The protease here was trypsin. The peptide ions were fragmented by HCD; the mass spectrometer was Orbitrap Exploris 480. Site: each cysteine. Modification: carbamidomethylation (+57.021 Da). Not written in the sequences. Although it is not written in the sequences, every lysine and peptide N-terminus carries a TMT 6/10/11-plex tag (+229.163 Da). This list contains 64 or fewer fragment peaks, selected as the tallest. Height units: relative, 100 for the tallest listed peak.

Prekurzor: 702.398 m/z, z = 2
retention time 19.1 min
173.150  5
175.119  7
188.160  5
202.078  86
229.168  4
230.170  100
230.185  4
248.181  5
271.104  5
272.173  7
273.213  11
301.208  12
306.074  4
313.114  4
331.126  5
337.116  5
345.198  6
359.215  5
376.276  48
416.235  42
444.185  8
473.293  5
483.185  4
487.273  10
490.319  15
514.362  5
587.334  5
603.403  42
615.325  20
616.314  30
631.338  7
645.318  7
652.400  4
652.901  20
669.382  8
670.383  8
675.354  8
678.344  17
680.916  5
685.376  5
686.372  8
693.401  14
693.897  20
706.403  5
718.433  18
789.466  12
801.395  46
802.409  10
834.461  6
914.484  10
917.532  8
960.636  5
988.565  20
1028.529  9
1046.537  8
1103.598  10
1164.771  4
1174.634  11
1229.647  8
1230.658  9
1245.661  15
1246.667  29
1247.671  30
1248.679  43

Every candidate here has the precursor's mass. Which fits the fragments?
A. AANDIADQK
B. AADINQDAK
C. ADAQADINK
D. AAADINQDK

ADAQADINK, choice C. Per candidate, the matched b and y ions number 4 for A, 6 for B, 16 for C and 4 for D.

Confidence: very likely
Close rivals: ADAQADLNK (long shot)
Annotation, taking the likeliest candidate: cleaved tag = 230.17; a1 = 273.21; b1 = 301.21; y1 = 376.28; b2 = 416.24; y2-NH3 = 473.29; b3 = 487.27; y2 = 490.32; a4 = 587.33; y3 = 603.40; b4 = 615.33; b5 = 686.37; prec-H2O++ = 693.40; prec-H2O++ iso1 = 693.90; y4 = 718.43; y5 = 789.47; b6 = 801.40; b7 = 914.48; y6 = 917.53; y7 = 988.57; b8 = 1028.53; y8 = 1103.60